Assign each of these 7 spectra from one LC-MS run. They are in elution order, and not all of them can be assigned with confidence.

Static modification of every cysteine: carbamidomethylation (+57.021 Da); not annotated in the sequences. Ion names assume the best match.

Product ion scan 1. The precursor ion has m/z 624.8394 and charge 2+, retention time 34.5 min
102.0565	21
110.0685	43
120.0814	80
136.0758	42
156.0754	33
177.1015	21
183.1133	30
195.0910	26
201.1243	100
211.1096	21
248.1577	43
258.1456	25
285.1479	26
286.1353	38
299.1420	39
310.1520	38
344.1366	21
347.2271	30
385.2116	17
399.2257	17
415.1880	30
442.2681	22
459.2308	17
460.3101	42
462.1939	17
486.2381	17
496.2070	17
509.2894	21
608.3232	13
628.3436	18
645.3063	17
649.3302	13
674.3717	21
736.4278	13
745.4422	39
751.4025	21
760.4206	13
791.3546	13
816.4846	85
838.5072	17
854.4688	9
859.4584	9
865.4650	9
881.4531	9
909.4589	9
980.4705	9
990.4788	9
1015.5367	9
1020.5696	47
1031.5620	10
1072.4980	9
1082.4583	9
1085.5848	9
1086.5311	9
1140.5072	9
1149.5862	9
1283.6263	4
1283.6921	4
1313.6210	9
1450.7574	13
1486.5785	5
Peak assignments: {"a2": 201.12, "y8": 816.48, "imm. F": 120.08, "y10": 1020.57, "y2": 248.16, "y4": 460.31, "y7": 745.44, "b3": 286.14, "y3": 347.23, "a3": 258.15, "a1": 102.06, "b2-H2O": 211.11, "b5-H2O": 486.24}
Best hit: EVGFAGEVLVTK
Reliability: 0.90
Elemental formula: C57H93N13O18
Taxon: Oryctolagus cuniculus
Neutral mass: 1247.664 Da

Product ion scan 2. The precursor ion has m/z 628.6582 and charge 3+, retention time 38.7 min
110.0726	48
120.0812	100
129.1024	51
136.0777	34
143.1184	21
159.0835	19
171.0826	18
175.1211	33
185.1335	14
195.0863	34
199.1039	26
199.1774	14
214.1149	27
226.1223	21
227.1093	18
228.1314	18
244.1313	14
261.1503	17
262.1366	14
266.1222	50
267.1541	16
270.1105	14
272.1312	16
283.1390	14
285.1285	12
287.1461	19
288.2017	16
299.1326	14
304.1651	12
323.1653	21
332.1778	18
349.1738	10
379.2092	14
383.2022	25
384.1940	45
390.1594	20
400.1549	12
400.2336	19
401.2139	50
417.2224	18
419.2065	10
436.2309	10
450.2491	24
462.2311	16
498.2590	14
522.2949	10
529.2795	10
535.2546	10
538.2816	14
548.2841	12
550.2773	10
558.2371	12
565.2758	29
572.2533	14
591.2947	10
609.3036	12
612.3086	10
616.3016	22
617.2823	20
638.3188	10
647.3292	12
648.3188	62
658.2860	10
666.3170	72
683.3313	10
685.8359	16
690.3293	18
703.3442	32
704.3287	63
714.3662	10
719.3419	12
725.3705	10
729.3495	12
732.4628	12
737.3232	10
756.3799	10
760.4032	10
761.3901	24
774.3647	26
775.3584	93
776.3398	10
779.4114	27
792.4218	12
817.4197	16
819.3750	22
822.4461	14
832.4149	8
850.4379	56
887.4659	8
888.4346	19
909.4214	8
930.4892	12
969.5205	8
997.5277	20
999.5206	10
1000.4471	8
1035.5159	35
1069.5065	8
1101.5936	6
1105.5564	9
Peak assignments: nothing assigned
Best hit: unknown
Neutral mass: 1882.953 Da

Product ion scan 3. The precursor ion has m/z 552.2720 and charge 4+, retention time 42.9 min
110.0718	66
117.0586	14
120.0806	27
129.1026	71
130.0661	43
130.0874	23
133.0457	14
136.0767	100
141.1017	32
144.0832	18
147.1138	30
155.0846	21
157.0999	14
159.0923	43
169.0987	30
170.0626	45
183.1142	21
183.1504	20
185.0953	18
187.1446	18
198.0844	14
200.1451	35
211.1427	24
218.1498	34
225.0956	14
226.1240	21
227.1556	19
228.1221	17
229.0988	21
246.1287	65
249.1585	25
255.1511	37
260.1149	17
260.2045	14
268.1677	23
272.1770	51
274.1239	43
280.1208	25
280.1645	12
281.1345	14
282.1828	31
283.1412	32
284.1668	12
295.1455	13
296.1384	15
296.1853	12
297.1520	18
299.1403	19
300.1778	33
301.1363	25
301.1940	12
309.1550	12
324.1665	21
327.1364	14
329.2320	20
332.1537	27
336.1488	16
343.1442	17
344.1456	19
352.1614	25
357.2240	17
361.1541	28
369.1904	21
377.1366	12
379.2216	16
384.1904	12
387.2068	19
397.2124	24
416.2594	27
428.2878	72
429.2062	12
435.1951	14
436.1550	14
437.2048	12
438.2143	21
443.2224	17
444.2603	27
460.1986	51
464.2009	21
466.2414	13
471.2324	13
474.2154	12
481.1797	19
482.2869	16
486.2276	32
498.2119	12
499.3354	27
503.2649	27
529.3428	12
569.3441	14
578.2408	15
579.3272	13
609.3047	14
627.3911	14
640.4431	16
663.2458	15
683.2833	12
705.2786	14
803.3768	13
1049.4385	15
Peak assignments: nothing assigned
Best hit: unknown
Neutral mass: 2205.059 Da

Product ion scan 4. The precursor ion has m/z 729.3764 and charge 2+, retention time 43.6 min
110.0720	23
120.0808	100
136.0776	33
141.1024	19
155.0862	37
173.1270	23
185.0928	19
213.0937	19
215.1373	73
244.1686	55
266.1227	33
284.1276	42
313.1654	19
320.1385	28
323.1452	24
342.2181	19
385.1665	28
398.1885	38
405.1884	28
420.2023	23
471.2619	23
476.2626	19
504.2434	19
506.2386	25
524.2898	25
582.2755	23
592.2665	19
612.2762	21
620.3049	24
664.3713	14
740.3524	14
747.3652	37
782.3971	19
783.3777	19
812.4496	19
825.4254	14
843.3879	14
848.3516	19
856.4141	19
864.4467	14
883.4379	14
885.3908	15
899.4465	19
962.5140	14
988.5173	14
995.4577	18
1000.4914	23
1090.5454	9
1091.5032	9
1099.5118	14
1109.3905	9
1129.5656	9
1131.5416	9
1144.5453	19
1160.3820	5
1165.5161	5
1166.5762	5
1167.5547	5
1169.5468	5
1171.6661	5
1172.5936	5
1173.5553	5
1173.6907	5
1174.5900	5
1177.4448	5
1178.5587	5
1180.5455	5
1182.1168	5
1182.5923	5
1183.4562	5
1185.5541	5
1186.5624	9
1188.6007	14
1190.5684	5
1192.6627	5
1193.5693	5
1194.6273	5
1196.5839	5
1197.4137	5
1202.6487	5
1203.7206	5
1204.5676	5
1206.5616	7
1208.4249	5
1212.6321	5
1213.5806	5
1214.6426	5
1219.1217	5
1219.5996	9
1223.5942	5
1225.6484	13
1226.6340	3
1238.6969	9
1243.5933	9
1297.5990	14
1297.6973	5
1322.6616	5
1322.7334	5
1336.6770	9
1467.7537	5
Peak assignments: {"y2": 215.14, "b7": 747.37, "imm. Y": 136.08, "b10": 1144.55, "b11": 1243.59, "y11": 1214.64, "b12-H2O": 1322.66}
Best hit: DKPGSYVPWNVPV
Reliability: 0.30
Neutral mass: 1456.738 Da

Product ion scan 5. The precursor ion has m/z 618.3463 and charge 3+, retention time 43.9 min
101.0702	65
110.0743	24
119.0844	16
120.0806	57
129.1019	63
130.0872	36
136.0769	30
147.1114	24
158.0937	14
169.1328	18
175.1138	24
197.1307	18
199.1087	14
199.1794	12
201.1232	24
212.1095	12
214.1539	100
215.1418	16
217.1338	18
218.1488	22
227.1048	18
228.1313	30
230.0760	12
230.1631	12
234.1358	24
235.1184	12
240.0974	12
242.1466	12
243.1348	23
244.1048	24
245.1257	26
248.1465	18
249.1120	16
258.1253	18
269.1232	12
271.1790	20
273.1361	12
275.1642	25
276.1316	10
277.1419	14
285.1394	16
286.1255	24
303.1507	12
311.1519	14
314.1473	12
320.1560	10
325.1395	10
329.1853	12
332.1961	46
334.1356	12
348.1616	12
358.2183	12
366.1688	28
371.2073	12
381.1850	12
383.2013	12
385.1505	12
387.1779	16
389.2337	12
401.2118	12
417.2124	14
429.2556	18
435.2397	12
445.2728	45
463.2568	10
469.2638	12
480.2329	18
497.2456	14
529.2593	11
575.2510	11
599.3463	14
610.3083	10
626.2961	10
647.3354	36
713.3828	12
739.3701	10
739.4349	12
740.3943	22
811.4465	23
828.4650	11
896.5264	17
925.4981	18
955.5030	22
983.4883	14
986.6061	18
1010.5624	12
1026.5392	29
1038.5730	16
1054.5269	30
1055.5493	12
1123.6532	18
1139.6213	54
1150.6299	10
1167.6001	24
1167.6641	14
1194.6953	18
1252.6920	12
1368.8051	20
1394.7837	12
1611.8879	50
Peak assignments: nothing assigned
Best hit: no confident match
Neutral mass: 1852.017 Da

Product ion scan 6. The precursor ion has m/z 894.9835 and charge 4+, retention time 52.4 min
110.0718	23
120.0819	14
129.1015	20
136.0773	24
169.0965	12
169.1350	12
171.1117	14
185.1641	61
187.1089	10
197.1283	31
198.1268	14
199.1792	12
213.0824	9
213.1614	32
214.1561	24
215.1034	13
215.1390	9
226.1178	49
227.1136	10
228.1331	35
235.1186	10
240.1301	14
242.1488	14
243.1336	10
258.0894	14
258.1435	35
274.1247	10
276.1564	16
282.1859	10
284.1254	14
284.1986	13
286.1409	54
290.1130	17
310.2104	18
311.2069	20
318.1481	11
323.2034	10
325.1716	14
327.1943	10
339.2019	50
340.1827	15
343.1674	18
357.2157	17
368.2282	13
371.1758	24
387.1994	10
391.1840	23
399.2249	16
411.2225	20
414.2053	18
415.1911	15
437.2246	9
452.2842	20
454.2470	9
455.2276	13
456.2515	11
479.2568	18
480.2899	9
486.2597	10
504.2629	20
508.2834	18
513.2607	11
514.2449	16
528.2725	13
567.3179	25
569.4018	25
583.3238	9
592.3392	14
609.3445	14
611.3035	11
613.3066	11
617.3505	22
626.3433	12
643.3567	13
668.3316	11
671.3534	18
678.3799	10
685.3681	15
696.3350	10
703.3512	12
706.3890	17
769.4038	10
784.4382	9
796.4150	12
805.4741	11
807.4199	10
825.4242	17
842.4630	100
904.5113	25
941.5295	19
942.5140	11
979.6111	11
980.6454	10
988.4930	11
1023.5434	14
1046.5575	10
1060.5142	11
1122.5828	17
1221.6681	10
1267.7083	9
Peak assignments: nothing assigned
Best hit: no peptide assigned
Neutral mass: 3575.905 Da

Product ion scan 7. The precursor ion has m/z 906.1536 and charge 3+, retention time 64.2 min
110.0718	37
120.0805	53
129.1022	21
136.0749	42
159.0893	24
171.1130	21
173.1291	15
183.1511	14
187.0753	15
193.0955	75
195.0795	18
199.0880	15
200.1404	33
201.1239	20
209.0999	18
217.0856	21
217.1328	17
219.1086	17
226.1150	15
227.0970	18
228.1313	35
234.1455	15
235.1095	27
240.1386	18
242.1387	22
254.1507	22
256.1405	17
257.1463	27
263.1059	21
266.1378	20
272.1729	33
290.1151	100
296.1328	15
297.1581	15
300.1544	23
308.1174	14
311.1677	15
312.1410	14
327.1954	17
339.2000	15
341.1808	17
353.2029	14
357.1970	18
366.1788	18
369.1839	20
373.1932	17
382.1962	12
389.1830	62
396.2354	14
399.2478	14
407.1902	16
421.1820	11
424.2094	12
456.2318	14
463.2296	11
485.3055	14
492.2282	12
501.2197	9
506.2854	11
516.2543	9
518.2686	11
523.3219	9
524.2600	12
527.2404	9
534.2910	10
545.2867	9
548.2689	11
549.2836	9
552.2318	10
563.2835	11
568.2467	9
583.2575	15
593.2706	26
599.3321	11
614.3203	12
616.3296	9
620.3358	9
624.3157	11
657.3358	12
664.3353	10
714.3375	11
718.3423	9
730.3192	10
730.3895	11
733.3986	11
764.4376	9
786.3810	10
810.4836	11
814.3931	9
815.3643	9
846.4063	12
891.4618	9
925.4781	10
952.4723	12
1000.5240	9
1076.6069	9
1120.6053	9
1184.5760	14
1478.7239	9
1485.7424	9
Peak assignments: nothing assigned
Best hit: unidentified
Neutral mass: 2715.439 Da

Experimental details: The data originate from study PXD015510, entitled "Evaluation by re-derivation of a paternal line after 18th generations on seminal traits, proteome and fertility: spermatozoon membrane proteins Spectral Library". Sample from Oryctolagus cuniculus cuniculus. Conditions of this sample: strain: paternal line R; material: spermatozoa. The protease here was trypsin. Instrument for these spectra: TripleTOF 5600.